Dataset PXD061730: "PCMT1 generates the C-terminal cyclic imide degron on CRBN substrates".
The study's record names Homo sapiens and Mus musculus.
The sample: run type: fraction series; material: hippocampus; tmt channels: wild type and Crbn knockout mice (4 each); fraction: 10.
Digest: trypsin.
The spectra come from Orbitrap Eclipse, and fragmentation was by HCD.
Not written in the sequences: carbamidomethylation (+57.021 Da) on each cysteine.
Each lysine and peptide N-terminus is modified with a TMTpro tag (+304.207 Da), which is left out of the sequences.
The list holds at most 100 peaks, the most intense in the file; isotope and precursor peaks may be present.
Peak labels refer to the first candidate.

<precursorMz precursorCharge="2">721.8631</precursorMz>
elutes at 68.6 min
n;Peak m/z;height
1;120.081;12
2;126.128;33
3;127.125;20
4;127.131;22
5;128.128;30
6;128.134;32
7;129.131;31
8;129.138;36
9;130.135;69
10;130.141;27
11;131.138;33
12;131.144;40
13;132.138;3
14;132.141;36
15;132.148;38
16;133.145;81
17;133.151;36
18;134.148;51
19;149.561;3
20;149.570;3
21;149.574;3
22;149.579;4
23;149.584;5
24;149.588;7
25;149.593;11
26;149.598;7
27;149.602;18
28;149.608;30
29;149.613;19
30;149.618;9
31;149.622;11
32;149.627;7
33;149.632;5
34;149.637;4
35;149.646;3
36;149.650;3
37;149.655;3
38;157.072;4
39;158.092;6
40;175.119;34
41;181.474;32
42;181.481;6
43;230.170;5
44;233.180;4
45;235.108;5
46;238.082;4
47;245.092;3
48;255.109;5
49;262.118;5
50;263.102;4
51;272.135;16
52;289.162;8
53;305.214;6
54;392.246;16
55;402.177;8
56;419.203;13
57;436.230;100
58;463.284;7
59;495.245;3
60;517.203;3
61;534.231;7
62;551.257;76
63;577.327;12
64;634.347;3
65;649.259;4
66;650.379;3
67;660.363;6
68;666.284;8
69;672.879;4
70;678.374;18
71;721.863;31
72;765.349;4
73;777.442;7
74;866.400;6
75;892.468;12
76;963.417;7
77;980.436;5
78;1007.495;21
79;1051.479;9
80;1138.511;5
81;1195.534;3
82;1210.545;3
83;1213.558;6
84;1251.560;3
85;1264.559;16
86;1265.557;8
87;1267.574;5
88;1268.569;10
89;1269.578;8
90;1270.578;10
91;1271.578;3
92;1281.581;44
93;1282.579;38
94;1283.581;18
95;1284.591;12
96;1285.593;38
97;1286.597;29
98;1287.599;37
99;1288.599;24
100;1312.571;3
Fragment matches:
m/z 175.119: y1+ +R
m/z 289.162: y2+ +N
m/z 436.230: y3+ +F
m/z 551.257: y4+ +D
m/z 666.284: y5+ +D
m/z 765.349: y6+ +V
m/z 866.400: y7+ +T
m/z 980.436: y8+ +N
m/z 1051.479: y9+ +A
m/z 392.246: b1+ +S
m/z 463.284: b2+ +A
m/z 577.327: b3+ +N
m/z 678.374: b4+ +T
m/z 777.442: b5+ +V
m/z 892.468: b6+ +D
m/z 1007.495: b7+ +D
m/z 158.092: y1-NH3+
m/z 272.135: y2-NH3+
m/z 419.203: y3-NH3+
m/z 534.231: y4-NH3+
m/z 649.259: y5-NH3+
m/z 963.417: y8-NH3+
m/z 660.363: b4-H2O+
m/z 650.379: a4+
m/z 721.863: precursor++
m/z 235.108: int. DF-CO
m/z 262.118: int. FN
m/z 263.102: int. DF
m/z 120.081: imm F
m/z 305.214: whole tag
m/z 126.128: reporter ion
m/z 127.125: reporter ion
m/z 127.131: reporter ion
m/z 128.128: reporter ion
m/z 128.134: reporter ion
m/z 129.131: reporter ion
m/z 129.138: reporter ion
m/z 130.135: reporter ion
m/z 130.141: reporter ion
m/z 131.138: reporter ion
m/z 131.144: reporter ion
m/z 132.138: reporter ion
m/z 132.141: reporter ion
m/z 132.148: reporter ion
m/z 133.145: reporter ion
m/z 133.151: reporter ion
m/z 134.148: reporter ion
Assignment: SANTVDDFNR [firm, 99%]
Mods: only the fixed ones
Monoisotopic mass: 1441.7122 Da
Mass error: -0.4 ppm
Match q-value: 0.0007
Protein's organism: Mus musculus
Observed mass: 1441.712 Da
Order not shown by the fragments: none